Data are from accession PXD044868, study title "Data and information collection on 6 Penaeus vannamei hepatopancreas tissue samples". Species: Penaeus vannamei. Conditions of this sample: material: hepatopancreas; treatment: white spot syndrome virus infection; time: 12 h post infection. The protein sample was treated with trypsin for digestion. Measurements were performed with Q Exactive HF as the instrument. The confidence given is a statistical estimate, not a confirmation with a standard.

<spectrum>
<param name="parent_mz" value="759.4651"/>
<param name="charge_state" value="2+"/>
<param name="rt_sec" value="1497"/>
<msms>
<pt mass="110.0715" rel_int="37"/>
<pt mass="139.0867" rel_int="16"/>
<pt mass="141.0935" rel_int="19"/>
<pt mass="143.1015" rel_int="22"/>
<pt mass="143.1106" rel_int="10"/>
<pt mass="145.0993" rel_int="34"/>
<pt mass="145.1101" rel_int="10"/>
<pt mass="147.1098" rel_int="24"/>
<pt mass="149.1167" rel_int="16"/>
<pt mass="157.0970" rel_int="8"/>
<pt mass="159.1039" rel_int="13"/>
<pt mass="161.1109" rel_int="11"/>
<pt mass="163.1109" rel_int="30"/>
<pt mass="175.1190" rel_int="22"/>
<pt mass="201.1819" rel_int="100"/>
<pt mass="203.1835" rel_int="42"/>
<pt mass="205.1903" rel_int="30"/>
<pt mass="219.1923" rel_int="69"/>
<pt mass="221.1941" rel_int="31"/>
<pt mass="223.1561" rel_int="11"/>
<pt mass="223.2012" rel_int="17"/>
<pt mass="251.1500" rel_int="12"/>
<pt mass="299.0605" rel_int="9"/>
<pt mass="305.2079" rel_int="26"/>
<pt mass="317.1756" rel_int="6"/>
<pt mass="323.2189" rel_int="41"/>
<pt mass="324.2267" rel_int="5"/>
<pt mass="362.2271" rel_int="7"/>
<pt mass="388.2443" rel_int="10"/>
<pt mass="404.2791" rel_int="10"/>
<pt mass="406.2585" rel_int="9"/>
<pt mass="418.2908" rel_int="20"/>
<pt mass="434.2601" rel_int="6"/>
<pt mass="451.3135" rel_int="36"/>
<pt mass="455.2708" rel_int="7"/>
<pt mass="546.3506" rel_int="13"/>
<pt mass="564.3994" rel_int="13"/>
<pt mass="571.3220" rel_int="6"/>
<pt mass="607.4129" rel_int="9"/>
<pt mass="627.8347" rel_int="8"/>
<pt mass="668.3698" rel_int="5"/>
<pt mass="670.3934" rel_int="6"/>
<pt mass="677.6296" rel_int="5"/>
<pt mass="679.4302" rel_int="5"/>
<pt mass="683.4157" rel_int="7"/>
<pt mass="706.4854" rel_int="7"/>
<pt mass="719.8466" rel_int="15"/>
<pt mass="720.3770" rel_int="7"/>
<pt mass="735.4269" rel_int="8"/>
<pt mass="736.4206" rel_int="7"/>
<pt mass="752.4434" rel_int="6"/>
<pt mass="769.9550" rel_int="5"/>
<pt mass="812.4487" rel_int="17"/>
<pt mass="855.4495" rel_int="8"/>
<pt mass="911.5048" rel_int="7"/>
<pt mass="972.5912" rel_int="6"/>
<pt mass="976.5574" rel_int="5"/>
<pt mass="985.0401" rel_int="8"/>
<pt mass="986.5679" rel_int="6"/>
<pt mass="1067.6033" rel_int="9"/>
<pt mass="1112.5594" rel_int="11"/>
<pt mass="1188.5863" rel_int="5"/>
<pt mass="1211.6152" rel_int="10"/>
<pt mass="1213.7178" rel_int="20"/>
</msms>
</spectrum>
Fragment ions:
y1 +K(+304.21) 451.3135
y3 +GV 607.4129
y4 +V 706.4854
y6 +HE 972.5912
b1 +(+304.21)-L 418.2908
b2 +Q 546.3506
b3 +H 683.4157
b4 +E 812.4487
b5 +V 911.5048
b7 +GV 1067.6033
H immonium 110.0715
intact tag 305.2079
Interpretation: (+304.21)-LQHEVGVK(+304.21)
Chance of being right: 98%
Modified residues: an iTRAQ 8-plex tag on the N-terminus and an iTRAQ 8-plex tag on K8; Precursor error: -2.0 ppm; Matched intensity: 19%; From protein: Gamma-interferon-inducible lysosomal thiol reductase (C7M84_018780, A0A423SGN1); Residues: 149-156; Protein's organism: Penaeus vannamei; Measured neutral mass: 1516.916 Da; Specificity: one end was not made by the enzyme